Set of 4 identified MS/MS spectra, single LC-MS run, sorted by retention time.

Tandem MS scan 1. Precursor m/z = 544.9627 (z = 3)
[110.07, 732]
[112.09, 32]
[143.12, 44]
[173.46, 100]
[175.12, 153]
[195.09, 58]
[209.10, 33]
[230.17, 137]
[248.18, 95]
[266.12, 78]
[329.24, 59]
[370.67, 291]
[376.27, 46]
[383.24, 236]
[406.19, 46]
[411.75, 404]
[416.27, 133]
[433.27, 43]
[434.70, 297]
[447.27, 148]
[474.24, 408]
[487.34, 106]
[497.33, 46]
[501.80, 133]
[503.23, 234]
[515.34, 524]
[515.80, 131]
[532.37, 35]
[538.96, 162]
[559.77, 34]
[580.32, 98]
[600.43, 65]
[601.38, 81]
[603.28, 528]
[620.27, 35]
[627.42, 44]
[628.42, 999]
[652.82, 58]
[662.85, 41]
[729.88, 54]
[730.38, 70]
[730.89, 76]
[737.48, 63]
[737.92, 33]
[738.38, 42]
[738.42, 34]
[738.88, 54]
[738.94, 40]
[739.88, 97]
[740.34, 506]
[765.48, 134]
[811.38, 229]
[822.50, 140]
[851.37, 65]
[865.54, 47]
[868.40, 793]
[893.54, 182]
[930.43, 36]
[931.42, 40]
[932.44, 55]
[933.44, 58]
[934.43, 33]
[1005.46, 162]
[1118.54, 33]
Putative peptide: [TMT6plex]-VSVLHGAHEGQNR
Posterior probability: 0.99
Peak annotations:
[110.07, 732] [immonium H]
[112.09, 32] [immonium R-NH3]
[143.12, 44] [unassigned]
[173.46, 100] [unassigned]
[175.12, 153] [y1]
[195.09, 58] [int(HG)]
[209.10, 33] [int(AH)]
[230.17, 137] [whole tag]
[248.18, 95] [unassigned]
[266.12, 78] [int(HGA)]
[329.24, 59] [b1]
[370.67, 291] [y6 2+]
[376.27, 46] [unassigned]
[383.24, 236] [b5 2+]
[406.19, 46] [y7 2+]
[411.75, 404] [b6 2+]
[416.27, 133] [b2]
[433.27, 43] [unassigned]
[434.70, 297] [y8 2+]
[447.27, 148] [b7 2+]
[474.24, 408] [y4]
[487.34, 106] [a3]
[497.33, 46] [b3-H2O]
[501.80, 133] [unassigned]
[503.23, 234] [y9 2+]
[515.34, 524] [b3]
[515.80, 131] [b8 2+]
[532.37, 35] [unassigned]
[538.96, 162] [prec-H2O 3+]
[559.77, 34] [y10 2+]
[580.32, 98] [b9 2+]
[600.43, 65] [a4]
[601.38, 81] [unassigned]
[603.28, 528] [y5]
[620.27, 35] [unassigned]
[627.42, 44] [unassigned]
[628.42, 999] [b4]
[652.82, 58] [y12 2+]
[662.85, 41] [unassigned]
[729.88, 54] [b12 2+]
[730.38, 70] [b12 2+ M+1]
[730.89, 76] [b12 2+ M+2]
[737.48, 63] [a5]
[737.92, 33] [unassigned]
[738.38, 42] [unassigned]
[738.42, 34] [unassigned]
[738.88, 54] [unassigned]
[738.94, 40] [unassigned]
[739.88, 97] [unassigned]
[740.34, 506] [y6]
[765.48, 134] [b5]
[811.38, 229] [y7]
[822.50, 140] [b6]
[851.37, 65] [y8-NH3]
[865.54, 47] [a7]
[868.40, 793] [y8]
[893.54, 182] [b7]
[930.43, 36] [unassigned]
[931.42, 40] [unassigned]
[932.44, 55] [unassigned]
[933.44, 58] [unassigned]
[934.43, 33] [unassigned]
[1005.46, 162] [y9]
[1118.54, 33] [y10]

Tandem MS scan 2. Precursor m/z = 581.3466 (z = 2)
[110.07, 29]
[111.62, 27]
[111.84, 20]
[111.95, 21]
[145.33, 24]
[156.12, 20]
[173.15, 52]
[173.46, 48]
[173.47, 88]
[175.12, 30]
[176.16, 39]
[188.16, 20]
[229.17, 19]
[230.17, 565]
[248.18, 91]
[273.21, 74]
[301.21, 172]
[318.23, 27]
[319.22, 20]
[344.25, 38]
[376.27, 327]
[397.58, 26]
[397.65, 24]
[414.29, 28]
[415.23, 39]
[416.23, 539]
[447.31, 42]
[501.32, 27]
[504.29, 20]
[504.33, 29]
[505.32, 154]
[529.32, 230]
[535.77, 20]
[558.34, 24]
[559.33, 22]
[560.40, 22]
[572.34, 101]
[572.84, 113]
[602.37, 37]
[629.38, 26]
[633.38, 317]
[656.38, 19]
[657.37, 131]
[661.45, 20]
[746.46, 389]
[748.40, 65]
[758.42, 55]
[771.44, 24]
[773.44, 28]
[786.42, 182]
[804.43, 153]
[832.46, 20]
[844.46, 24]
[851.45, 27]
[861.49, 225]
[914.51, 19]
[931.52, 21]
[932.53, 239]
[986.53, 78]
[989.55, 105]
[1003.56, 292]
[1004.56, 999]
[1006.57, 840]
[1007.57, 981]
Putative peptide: [TMT6plex]-ALDDAAK[TMT6plex]
Posterior probability: 0.95
Peak annotations:
[110.07, 29] [unassigned]
[111.62, 27] [unassigned]
[111.84, 20] [unassigned]
[111.95, 21] [unassigned]
[145.33, 24] [unassigned]
[156.12, 20] [unassigned]
[173.15, 52] [unassigned]
[173.46, 48] [unassigned]
[173.47, 88] [unassigned]
[175.12, 30] [unassigned]
[176.16, 39] [unassigned]
[188.16, 20] [unassigned]
[229.17, 19] [unassigned]
[230.17, 565] [whole tag]
[248.18, 91] [unassigned]
[273.21, 74] [a1]
[301.21, 172] [b1]
[318.23, 27] [unassigned]
[319.22, 20] [unassigned]
[344.25, 38] [unassigned]
[376.27, 327] [y1]
[397.58, 26] [unassigned]
[397.65, 24] [unassigned]
[414.29, 28] [b2]
[415.23, 39] [unassigned]
[416.23, 539] [unassigned]
[447.31, 42] [y2]
[501.32, 27] [a3]
[504.29, 20] [unassigned]
[504.33, 29] [unassigned]
[505.32, 154] [unassigned]
[529.32, 230] [b3]
[535.77, 20] [unassigned]
[558.34, 24] [unassigned]
[559.33, 22] [unassigned]
[560.40, 22] [unassigned]
[572.34, 101] [prec-H2O 2+]
[572.84, 113] [prec-NH3 2+]
[602.37, 37] [unassigned]
[629.38, 26] [unassigned]
[633.38, 317] [y4]
[656.38, 19] [unassigned]
[657.37, 131] [unassigned]
[661.45, 20] [unassigned]
[746.46, 389] [unassigned]
[748.40, 65] [y5]
[758.42, 55] [a6]
[771.44, 24] [unassigned]
[773.44, 28] [unassigned]
[786.42, 182] [b6]
[804.43, 153] [unassigned]
[832.46, 20] [unassigned]
[844.46, 24] [y6-NH3]
[851.45, 27] [unassigned]
[861.49, 225] [y6]
[914.51, 19] [unassigned]
[931.52, 21] [unassigned]
[932.53, 239] [unassigned]
[986.53, 78] [unassigned]
[989.55, 105] [unassigned]
[1003.56, 292] [unassigned]
[1004.56, 999] [unassigned]
[1006.57, 840] [unassigned]
[1007.57, 981] [unassigned]

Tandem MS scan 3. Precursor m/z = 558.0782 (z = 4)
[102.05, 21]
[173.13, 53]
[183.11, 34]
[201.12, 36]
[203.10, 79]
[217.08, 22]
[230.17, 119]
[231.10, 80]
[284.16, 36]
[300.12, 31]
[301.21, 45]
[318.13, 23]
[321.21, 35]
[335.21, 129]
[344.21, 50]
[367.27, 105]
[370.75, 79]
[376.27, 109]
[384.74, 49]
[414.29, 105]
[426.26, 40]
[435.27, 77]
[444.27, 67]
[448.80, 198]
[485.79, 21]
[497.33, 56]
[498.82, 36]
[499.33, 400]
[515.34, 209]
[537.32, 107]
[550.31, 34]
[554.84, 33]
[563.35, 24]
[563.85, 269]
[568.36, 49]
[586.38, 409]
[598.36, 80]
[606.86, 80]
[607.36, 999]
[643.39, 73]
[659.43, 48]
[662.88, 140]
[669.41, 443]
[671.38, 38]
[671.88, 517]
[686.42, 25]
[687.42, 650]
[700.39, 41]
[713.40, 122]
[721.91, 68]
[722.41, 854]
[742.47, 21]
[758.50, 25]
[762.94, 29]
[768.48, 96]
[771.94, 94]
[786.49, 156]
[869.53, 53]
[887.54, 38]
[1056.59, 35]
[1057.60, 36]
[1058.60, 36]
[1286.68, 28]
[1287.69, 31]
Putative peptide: [TMT6plex]-ALTATVTESETYK[TMT6plex]K[TMT6plex]
Posterior probability: 0.99
Peak annotations:
[102.05, 21] [immonium E]
[173.13, 53] [int(TV-CO)]
[183.11, 34] [int(TV-H2O)]
[201.12, 36] [int(TV)]
[203.10, 79] [int(TE-CO)]
[217.08, 22] [int(ES)]
[230.17, 119] [whole tag]
[231.10, 80] [int(TE)]
[284.16, 36] [unassigned]
[300.12, 31] [int(TES-H2O)]
[301.21, 45] [b1]
[318.13, 23] [int(TES)]
[321.21, 35] [unassigned]
[335.21, 129] [unassigned]
[344.21, 50] [unassigned]
[367.27, 105] [y2 2+]
[370.75, 79] [unassigned]
[376.27, 109] [y1]
[384.74, 49] [unassigned]
[414.29, 105] [b2]
[426.26, 40] [unassigned]
[435.27, 77] [unassigned]
[444.27, 67] [unassigned]
[448.80, 198] [y3 2+]
[485.79, 21] [unassigned]
[497.33, 56] [b3-H2O]
[498.82, 36] [unassigned]
[499.33, 400] [y4 2+]
[515.34, 209] [b3]
[537.32, 107] [unassigned]
[550.31, 34] [unassigned]
[554.84, 33] [y5-H2O 2+]
[563.35, 24] [unassigned]
[563.85, 269] [y5 2+]
[568.36, 49] [b4-H2O]
[586.38, 409] [b4]
[598.36, 80] [y6-H2O 2+]
[606.86, 80] [unassigned]
[607.36, 999] [y6 2+]
[643.39, 73] [unassigned]
[659.43, 48] [a5]
[662.88, 140] [y7-H2O 2+]
[669.41, 443] [b5-H2O]
[671.38, 38] [unassigned]
[671.88, 517] [y7 2+]
[686.42, 25] [unassigned]
[687.42, 650] [b5]
[700.39, 41] [unassigned]
[713.40, 122] [y8-H2O 2+]
[721.91, 68] [unassigned]
[722.41, 854] [y8 2+]
[742.47, 21] [unassigned]
[758.50, 25] [a6]
[762.94, 29] [y9-H2O 2+]
[768.48, 96] [b6-H2O]
[771.94, 94] [y9 2+]
[786.49, 156] [b6]
[869.53, 53] [b7-H2O]
[887.54, 38] [b7]
[1056.59, 35] [unassigned]
[1057.60, 36] [unassigned]
[1058.60, 36] [unassigned]
[1286.68, 28] [unassigned]
[1287.69, 31] [unassigned]

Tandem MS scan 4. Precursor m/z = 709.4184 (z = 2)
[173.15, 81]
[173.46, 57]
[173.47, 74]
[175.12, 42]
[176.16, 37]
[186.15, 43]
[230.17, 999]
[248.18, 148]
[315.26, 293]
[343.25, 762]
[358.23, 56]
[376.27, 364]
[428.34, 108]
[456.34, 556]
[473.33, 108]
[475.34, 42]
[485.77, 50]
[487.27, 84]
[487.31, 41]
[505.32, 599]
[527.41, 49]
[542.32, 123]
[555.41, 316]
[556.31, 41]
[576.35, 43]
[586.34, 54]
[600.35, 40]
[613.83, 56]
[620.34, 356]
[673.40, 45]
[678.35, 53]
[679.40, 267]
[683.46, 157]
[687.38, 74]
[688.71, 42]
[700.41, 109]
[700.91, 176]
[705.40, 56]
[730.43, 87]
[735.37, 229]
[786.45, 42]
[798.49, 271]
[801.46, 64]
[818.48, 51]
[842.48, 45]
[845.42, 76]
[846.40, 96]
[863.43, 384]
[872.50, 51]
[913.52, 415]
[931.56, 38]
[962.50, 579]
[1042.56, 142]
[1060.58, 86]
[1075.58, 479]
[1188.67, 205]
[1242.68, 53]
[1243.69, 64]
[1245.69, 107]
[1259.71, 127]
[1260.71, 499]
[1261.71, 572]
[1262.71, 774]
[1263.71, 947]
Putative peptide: [TMT6plex]-LIVQDDEK[TMT6plex]
Posterior probability: 0.99
Peak annotations:
[173.15, 81] [unassigned]
[173.46, 57] [unassigned]
[173.47, 74] [unassigned]
[175.12, 42] [unassigned]
[176.16, 37] [unassigned]
[186.15, 43] [unassigned]
[230.17, 999] [whole tag]
[248.18, 148] [unassigned]
[315.26, 293] [a1]
[343.25, 762] [b1]
[358.23, 56] [unassigned]
[376.27, 364] [y1]
[428.34, 108] [a2]
[456.34, 556] [b2]
[473.33, 108] [unassigned]
[475.34, 42] [unassigned]
[485.77, 50] [unassigned]
[487.27, 84] [unassigned]
[487.31, 41] [y2-H2O]
[505.32, 599] [y2]
[527.41, 49] [a3]
[542.32, 123] [unassigned]
[555.41, 316] [b3]
[556.31, 41] [unassigned]
[576.35, 43] [unassigned]
[586.34, 54] [unassigned]
[600.35, 40] [unassigned]
[613.83, 56] [unassigned]
[620.34, 356] [y3]
[673.40, 45] [unassigned]
[678.35, 53] [unassigned]
[679.40, 267] [unassigned]
[683.46, 157] [b4]
[687.38, 74] [unassigned]
[688.71, 42] [unassigned]
[700.41, 109] [prec-H2O 2+]
[700.91, 176] [prec-NH3 2+]
[705.40, 56] [unassigned]
[730.43, 87] [unassigned]
[735.37, 229] [y4]
[786.45, 42] [unassigned]
[798.49, 271] [b5]
[801.46, 64] [unassigned]
[818.48, 51] [unassigned]
[842.48, 45] [unassigned]
[845.42, 76] [y5-H2O]
[846.40, 96] [y5-NH3]
[863.43, 384] [y5]
[872.50, 51] [unassigned]
[913.52, 415] [b6]
[931.56, 38] [unassigned]
[962.50, 579] [y6]
[1042.56, 142] [b7]
[1060.58, 86] [unassigned]
[1075.58, 479] [y7]
[1188.67, 205] [unassigned]
[1242.68, 53] [unassigned]
[1243.69, 64] [unassigned]
[1245.69, 107] [unassigned]
[1259.71, 127] [unassigned]
[1260.71, 499] [unassigned]
[1261.71, 572] [unassigned]
[1262.71, 774] [unassigned]
[1263.71, 947] [unassigned]

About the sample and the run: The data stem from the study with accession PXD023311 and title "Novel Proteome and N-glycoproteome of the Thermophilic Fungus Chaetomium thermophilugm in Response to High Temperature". The analysed material came from Thermochaetoides thermophila. The sample: strain: CGMCC 3.17990; material: mycelium; medium: CCM medium; time: 3 days growth; temperature: 30, 50 and 55 °C mixed in one TMT set; fraction: 7. The protease used was trypsin. Instrument: Q Exactive Plus, HCD.